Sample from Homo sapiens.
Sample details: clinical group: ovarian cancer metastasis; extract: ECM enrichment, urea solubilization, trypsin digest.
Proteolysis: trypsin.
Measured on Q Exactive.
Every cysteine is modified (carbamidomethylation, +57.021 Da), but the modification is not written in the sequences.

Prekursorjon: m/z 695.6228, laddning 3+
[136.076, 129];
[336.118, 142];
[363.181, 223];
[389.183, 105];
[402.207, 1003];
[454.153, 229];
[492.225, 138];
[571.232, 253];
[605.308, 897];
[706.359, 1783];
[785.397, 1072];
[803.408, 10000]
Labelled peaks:
136.076	immonium Y
336.118	b3
363.181	y3
402.207	y7 2+
492.225	y4
605.308	y5
706.359	y6
785.397	y7-H2O
803.408	y7
Peptide candidates:
1. DGYAGEDCGEEVPTIEGMR (0.90)
Molecular formula: C84H129N23O35S2
Precursor mass error: +0.1 ppm
Matched intensity: 96%
Organism: Homo sapiens
Measured neutral mass: 2083.847 Da
Order not shown by the fragments: D1-Y3, A4-V12, G17-R19